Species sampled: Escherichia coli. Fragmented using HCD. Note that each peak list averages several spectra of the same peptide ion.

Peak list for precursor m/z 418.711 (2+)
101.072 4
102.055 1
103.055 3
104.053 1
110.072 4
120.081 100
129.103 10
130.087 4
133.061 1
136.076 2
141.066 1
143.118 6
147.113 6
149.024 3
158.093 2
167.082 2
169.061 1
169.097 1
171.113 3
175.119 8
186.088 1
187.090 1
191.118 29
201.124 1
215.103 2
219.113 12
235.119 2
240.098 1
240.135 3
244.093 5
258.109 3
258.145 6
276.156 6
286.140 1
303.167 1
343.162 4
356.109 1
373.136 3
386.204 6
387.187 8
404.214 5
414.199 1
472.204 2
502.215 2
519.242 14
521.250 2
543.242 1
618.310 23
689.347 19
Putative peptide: FAVDQEK
Est. probability: 99%
Theoretical neutral mass: 835.4076 Da | Share of listed intensity explained: 87% | Bonds covered: 6 of 6
Annotation: immonium Q = 101.072, immonium E = 102.055, immonium F = 120.081, y1-H2O = 129.103, y1-NH3 = 130.087, AV-CO internal = 143.118, y1 = 147.113, AV internal = 171.113, a2 = 191.118, VD internal = 215.103, b2 = 219.113, QE-H2O internal = 240.098, DQ internal = 244.093, QE internal = 258.109, y2-H2O = 258.145, y2 = 276.156, AVD internal = 286.140, VDQ internal = 343.162, DQE internal = 373.136, y3-H2O = 386.204, y3-NH3 = 387.187, y3 = 404.214, AVDQ internal = 414.199, VDQE internal = 472.204, y4-NH3 = 502.215, y4 = 519.242, y5 = 618.310, y6 = 689.347